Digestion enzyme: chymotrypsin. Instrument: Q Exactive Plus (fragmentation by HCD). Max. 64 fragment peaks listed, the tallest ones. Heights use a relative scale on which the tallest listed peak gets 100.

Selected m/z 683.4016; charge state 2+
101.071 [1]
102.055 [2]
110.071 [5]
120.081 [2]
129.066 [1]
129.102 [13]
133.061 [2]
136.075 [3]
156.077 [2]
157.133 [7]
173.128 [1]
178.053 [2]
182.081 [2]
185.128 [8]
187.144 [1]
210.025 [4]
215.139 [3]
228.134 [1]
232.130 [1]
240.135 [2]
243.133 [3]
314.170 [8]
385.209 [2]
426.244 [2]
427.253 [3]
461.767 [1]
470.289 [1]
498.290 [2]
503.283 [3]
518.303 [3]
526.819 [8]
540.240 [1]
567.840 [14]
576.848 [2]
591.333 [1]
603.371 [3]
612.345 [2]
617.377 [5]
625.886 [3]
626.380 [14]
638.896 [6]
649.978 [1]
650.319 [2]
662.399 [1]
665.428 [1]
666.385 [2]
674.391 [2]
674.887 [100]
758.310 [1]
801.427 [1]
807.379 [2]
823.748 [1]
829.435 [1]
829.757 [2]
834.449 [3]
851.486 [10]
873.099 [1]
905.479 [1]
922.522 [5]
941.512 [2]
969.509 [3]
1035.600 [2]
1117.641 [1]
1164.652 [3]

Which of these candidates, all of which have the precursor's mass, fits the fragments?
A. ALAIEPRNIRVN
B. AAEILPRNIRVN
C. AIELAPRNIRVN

AIELAPRNIRVN, candidate C.

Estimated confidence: very strong
Assignments:
- immonium E, 102.055
- y1, 133.061
- a2, 157.133
- b2, 185.128
- internal-IE-CO, 215.139
- internal-NI, 228.134
- y2, 232.130
- internal-IE, 243.133
- b3, 314.170
- y7-NH3++, 426.244
- b4, 427.253
- y8-NH3++, 461.767
- b5, 498.290
- y9-NH3++, 518.303
- y9++, 526.819
- b10++, 567.840
- y10++, 591.333
- b11++, 617.377
- prec-H2O++, 674.391
- prec-NH3++, 674.887
- y7-NH3, 851.486
- y8-NH3, 922.522
- y9-NH3, 1035.600
- b10-NH3, 1117.641
- y10-NH3, 1164.652